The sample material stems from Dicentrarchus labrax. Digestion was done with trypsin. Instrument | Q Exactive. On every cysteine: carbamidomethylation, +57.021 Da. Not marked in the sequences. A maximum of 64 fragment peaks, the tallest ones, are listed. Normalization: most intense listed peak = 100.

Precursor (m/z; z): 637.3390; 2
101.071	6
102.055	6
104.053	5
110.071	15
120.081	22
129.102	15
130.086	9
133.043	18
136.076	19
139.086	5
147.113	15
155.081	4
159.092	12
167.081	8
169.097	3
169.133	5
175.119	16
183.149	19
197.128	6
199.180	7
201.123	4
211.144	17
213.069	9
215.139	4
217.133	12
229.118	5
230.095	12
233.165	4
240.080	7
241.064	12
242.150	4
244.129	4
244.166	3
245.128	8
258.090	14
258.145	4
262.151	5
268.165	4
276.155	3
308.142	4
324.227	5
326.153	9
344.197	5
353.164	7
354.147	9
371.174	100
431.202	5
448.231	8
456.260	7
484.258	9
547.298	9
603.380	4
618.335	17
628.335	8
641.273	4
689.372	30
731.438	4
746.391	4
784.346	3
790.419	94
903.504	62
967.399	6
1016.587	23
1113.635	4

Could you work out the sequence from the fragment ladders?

The 2+ precursor ion, m/z 637.3390, has neutral mass 1272.663 Da.

y fragments, read from the C-terminus, starting with one water and one proton (19.018):
y1 175.119: +156.101 = R
y2 262.151: +87.032 = S
y3 448.231: +186.080 = W
y4 547.298: +99.067 = V
y5 618.335: +71.037 = A
y6 689.372: +71.037 = A
y7 790.419: +101.047 = T
y8 903.504: +113.085 = L/I
y9 1016.587: +113.083 = L/I
y10 1113.635: +97.048 = P
Gap between the last y ion and the whole peptide (MH+): 160.04 = C(+57.02)

b fragments, read from the N-terminus, starting with one proton (1.007):
b2 258.090: +257.083 = possibly C(+57.02) + P, or E + Q (order not shown)
b3 371.174: +113.084 = L/I
b4 484.258: +113.084 = L/I

It matches CPIITAAVWSR, which is 1272.665 Da by calculation. These steps cannot tell L from I.

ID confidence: almost certain, 99%
Ions assigned: 175.12 (y(1)); 262.15 (y(2)); 448.23 (y(3)); 547.30 (y(4)); 618.34 (y(5)); 689.37 (y(6)); 790.42 (y(7)); 903.50 (y(8)); 1016.59 (y(9)); 1113.64 (y(10)); 258.09 (b(2)); 371.17 (b(3)); 484.26 (b(4)); 431.20 (y(3)-NH3); 240.08 (b(2)-H2O); 353.16 (b(3)-H2O); 133.04 (a(1)); 230.10 (a(2)); 456.26 (a(4)); 628.34 (precursor-H2O++); 183.15 (int PI-CO); 197.13 (int IT-H2O); 211.14 (int PI); 215.14 (int IT); 242.15 (int AAV); 244.13 (int TAA); 324.23 (int PII); 159.09 (Imm-W)